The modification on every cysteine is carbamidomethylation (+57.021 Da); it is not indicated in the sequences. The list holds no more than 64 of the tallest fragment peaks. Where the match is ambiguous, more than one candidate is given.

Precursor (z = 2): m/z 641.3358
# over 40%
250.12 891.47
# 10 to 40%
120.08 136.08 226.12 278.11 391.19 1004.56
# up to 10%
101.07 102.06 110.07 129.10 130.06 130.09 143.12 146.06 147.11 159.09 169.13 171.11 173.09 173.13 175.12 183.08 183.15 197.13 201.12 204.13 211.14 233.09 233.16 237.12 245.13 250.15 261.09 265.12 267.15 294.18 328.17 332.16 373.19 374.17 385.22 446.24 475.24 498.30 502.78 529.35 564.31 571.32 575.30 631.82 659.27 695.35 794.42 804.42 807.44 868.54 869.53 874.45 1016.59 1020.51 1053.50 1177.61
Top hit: NYLPVMFIER (prob. 99%)
PTMs: none
Elemental formula: C60H92N14O15S
Monoisotopic mass: 1280.6587 Da
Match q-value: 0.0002
From protein: alpha,alpha-trehalose-phosphate synthase (UDP-forming) (AXG93_2852s1030, A0A176WKJ3)
Position in protein: 404-413
Taxon: Marchantia polymorpha
Neutral mass: 1280.657 Da
Annotation: {"y1": 175.12, "y4": 564.31, "y5": 695.35, "y6": 794.42, "y7": 891.47, "y7 2+": 446.24, "y8": 1004.56, "y8 2+": 502.78, "b2": 278.11, "b3": 391.19, "y7-NH3": 874.45, "b2-NH3": 261.09, "b3-H2O": 373.19, "b3-NH3": 374.17, "a2": 250.12, "int. PV-CO": 169.13, "int. LP-CO": 183.15, "int. PV": 197.13, "int. LP": 211.14, "int. PVM": 328.17, "int. PVMF": 475.24, "imm(E)": 102.06, "imm(F)": 120.08, "imm(Y)": 136.08}

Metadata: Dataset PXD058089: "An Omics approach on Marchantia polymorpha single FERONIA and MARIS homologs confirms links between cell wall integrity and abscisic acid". The sample material stems from Marchantia polymorpha. Thalli with rhizoids ground, urea/DTT extraction, chloroform-methanol precipitation, trypsin digest; pooled library SCX StageTip fractionation; EASY-nLC 1200 C18 nanoLC, Q Exactive Plus, data-dependent Top15 HCD. The sample: run type: fraction series; material: thallus with rhizoids; pooled conditions: Tak-1, Tak-2, Mpfer-1, Mpmri-1; extract: strong cation exchange fractionation; fraction: SCX fraction 8. Proteins were proteolysed with trypsin. Instrument used: Q Exactive Plus. Fragmentation used: HCD.